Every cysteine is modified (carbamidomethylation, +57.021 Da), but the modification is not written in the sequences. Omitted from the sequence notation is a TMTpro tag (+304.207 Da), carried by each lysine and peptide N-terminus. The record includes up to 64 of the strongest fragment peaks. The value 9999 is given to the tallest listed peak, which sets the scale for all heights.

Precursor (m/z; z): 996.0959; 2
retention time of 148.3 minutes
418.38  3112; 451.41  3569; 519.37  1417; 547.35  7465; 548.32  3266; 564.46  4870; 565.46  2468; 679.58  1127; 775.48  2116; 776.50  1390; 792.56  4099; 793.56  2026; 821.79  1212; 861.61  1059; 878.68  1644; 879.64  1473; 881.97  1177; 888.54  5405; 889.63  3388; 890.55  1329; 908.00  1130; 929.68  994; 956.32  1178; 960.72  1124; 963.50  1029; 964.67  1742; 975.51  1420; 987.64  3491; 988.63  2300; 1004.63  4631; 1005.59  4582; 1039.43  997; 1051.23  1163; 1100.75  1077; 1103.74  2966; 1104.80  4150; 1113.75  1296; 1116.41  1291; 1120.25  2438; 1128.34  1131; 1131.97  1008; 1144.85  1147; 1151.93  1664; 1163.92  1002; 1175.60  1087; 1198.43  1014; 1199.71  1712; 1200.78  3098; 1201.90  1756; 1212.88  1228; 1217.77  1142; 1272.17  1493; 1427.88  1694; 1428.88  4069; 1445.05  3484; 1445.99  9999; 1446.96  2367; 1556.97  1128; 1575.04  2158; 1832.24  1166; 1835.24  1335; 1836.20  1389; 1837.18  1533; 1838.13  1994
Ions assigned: 451.41 [y1]; 564.46 [y2]; 679.58 [y3]; 792.56 [y4]; 1004.63 [y6]; 1103.74 [y7]; 1445.05 [y10]; 418.38 [b1]; 547.35 [b2]; 775.48 [b4]; 888.54 [b5]; 1199.71 [b8]; 1556.97 [y11-NH3]; 519.37 [a2]; 1427.88 [b10 or y10-NH3]; 548.32 [b2 isotope]; 793.56 [y4 isotope]; 889.63 [b5 isotope]
Best match: LEPMIVPDLDLK
Confidence in the match: 0.99
Mods: only the fixed ones; Chemical formula: C79[13C]14H157N15[15N]4O25S; Precursor error: +5.2 ppm; Explained intensity: 40%; Backbone bonds with an ion: 9 of 11; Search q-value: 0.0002; Protein match: SEC23-interacting protein (SEC23IP, Q9Y6Y8); Measured neutral mass: 1990.177 Da; Order not fixed by the main ion series: P3-M4, P7-D8

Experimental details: The sample was sourced from Homo sapiens. Sample conditions: strain: Ramos; material: cells. The digest was prepared with trypsin. Fragmentation technique: CID. Fragment m/z values are accurate only to about 0.5.